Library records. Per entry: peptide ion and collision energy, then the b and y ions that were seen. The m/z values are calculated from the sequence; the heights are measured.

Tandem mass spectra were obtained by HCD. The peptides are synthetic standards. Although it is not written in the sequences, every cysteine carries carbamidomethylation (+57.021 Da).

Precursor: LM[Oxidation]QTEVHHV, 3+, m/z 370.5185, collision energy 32
    118.0863 ... 7 (y1)
    196.6057 ... 3 (y3²⁺)
    246.1399 ... 7 (y4²⁺)
    255.1452 ... 100 (y2)
    261.1267 ... 13 (b2)
    389.1853 ... 5 (b3)
    392.2041 ... 47 (y3)
    490.2330 ... 6 (b4)
    491.2725 ... 16 (y4)
    498.7320 ... 1 (y8²⁺)
    620.3151 ... 11 (y5)
    721.3628 ... 14 (y6)
    849.4213 ... 1 (y7)

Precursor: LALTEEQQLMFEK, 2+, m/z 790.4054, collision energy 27
    147.1128 ... 15 (y1)
    185.1284 ... 62 (b2)
    276.1554 ... 14 (y2)
    298.2125 ... 18 (b3)
    399.2602 ... 12 (b4)
    423.2238 ... 49 (y3)
    528.3028 ... 5 (b5)
    554.2643 ... 32 (y4)
    641.8029 ... 12 (y10²⁺)
    657.3454 ... 3 (b6)
    667.3484 ... 17 (y5)
    698.3448 ... 20 (y11²⁺)
    733.8634 ... 4 (y12²⁺)
    795.4069 ... 22 (y6)
    913.4625 ... 7 (b8)
    923.4655 ... 32 (y7)
    1026.5466 ... 7 (b9)
    1052.5081 ... 54 (y8)
    1157.5870 ... 8 (b10)
    1181.5507 ... 69 (y9)
    1282.5984 ... 100 (y10)
    1395.6825 ... 31 (y11)
    1466.7196 ... 8 (y12)

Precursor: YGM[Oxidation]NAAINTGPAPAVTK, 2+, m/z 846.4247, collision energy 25
    147.1128 ... 6 (y1)
    221.0921 ... 1 (b2)
    248.1605 ... 23 (y2)
    347.2289 ... 12 (y3)
    368.1275 ... 14 (b3)
    418.2660 ... 2 (y4)
    482.1704 ... 9 (b4)
    515.3188 ... 51 (y5)
    553.2075 ... 32 (b5)
    586.3559 ... 2 (y6)
    624.2446 ... 27 (b6)
    683.4086 ... 21 (y7)
    736.3823 ... 6 (y15²⁺)
    737.3287 ... 25 (b7)
    740.4301 ... 45 (y8)
    764.8931 ... 4 (y16²⁺)
    841.4778 ... 32 (y9)
    851.3716 ... 8 (b8)
    952.4193 ... 9 (b9)
    955.5208 ... 100 (y10)
    1009.4407 ... 4 (b10)
    1068.6047 ... 65 (y11)
    1139.6418 ... 73 (y12)
    1177.5306 ... 12 (b12)
    1210.6790 ... 17 (y13)
    1324.7219 ... 17 (y14)
    1345.6205 ... 4 (b14)
    1444.6890 ... 7 (b15)
    1545.7366 ... 2 (b16)

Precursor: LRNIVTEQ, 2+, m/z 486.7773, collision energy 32
    147.0764 ... 100 (y1)
    249.1634 ... 2 (b4²⁺)
    270.1924 ... 5 (b2)
    276.1190 ... 7 (y2)
    349.2214 ... 5 (b6²⁺)
    377.1667 ... 8 (y3)
    384.2354 ... 12 (b3)
    413.7427 ... 2 (b7²⁺)
    497.3195 ... 39 (b4)
    596.3879 ... 72 (b5)
    697.4355 ... 39 (b6)
    826.4781 ... 68 (b7)

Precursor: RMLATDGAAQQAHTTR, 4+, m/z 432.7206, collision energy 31
    175.1190 ... 31 (y1)
    257.6403 ... 14 (y4²⁺)
    276.1666 ... 17 (y2)
    288.1489 ... 19 (b2)
    357.1881 ... 7 (y6²⁺)
    377.2143 ... 34 (y3)
    401.2329 ... 74 (b3)
    421.2174 ... 19 (y7²⁺)
    456.7359 ... 80 (y8²⁺)
    472.2701 ... 100 (b4)
    492.2545 ... 18 (y9²⁺)
    514.2732 ... 44 (y4)
    520.7653 ... 40 (y10²⁺)
    573.3177 ... 18 (b5)
    578.2787 ... 8 (y11²⁺)
    585.3104 ... 100 (y5)
    688.3447 ... 20 (b6)
    713.3689 ... 62 (y6)
    745.3661 ... 20 (b7)
    841.4275 ... 20 (y7)
    912.4646 ... 6 (y8)

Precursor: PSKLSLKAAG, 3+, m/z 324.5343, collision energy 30
    147.0764 ... 50 (y2)
    157.0972 ... 38 (b3²⁺)
    185.0921 ... 32 (b2)
    213.6392 ... 6 (b4²⁺)
    218.1135 ... 7 (y3)
    257.1552 ... 3 (b5²⁺)
    313.1870 ... 41 (b3)
    346.2085 ... 100 (y4)
    377.7447 ... 18 (b7²⁺)
    394.2554 ... 13 (y8²⁺)
    413.2633 ... 15 (b8²⁺)
    426.2711 ... 18 (b4)
    437.7715 ... 17 (y9²⁺)
    459.2926 ... 33 (y5)
    546.3246 ... 44 (y6)
    626.3872 ... 12 (b6)
    659.4086 ... 33 (y7)

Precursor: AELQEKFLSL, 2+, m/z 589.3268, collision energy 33
    132.1019 ... 41 (y1)
    201.0870 ... 100 (b2)
    219.1339 ... 86 (y2)
    314.1711 ... 16 (b3)
    332.2180 ... 2 (y3)
    432.7449 ... 3 (y7²⁺)
    442.2296 ... 7 (b4)
    479.2864 ... 2 (y4)
    489.2870 ... 2 (y8²⁺)
    571.2722 ... 14 (b5)
    607.3813 ... 20 (y5)
    699.3672 ... 9 (b6)
    736.4240 ... 32 (y6)
    846.4356 ... 49 (b7)
    864.4825 ... 20 (y7)
    959.5197 ... 18 (b8)
    977.5666 ... 15 (y8)
    1046.5516 ... 4 (b9)